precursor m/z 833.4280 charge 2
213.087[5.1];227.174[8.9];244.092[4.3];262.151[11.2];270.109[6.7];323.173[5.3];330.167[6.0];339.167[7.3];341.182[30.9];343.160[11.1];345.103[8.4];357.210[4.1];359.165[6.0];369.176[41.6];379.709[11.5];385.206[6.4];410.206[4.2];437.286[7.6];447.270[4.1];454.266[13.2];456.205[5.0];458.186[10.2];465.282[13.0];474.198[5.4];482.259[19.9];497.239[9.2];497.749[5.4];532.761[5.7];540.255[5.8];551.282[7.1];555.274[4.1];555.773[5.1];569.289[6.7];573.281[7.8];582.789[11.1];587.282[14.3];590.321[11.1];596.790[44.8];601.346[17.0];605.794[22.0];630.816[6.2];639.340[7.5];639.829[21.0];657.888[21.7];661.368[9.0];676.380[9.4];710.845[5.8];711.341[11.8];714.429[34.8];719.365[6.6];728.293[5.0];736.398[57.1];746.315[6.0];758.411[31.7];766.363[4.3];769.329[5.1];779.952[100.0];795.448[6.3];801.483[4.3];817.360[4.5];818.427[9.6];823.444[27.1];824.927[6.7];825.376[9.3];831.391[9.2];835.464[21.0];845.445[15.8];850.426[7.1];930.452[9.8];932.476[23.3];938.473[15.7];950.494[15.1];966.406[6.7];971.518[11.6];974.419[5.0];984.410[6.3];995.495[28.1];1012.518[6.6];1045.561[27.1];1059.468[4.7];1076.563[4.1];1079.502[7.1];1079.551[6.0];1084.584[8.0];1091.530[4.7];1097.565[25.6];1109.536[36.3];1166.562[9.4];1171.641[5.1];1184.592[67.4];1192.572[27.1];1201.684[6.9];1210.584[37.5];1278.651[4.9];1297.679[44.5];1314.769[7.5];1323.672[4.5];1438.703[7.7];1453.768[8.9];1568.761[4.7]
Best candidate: PDGVLSFDVPTSLYR (99%)
Modifications: none
Precursor mass error: +0.3 ppm
Explained intensity: 34%
Backbone bonds with an ion: 9 of 14
Interpreted peaks: y5 = 639.340, y6 = 736.398, y7 = 835.464, y8 = 950.494, y9 = 1097.565, y10 = 1184.592, y11 = 1297.679, y13 = 1453.768, b2 = 213.087, b3 = 270.109, b4 = 369.176, b5 = 482.259, b6 = 569.289, b8 = 831.391, b9 = 930.452, y6-NH3 = 719.365, y7-NH3 = 818.427, y8-H2O = 932.476, y9-H2O = 1079.551, y10-H2O = 1166.562, b6-H2O = 551.282, a4 = 341.182, a5 = 454.266, parent-NH3^2+ = 824.927, int GVLS = 357.210, int DGVL = 385.206

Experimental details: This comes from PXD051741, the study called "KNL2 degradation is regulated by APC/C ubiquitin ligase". Species sampled: Arabidopsis thaliana. Recorded for this sample: extract: IgG bead affinity purification, in-gel tryptic digest. Proteins were subjected to digestion with trypsin. The instrument used was maXis.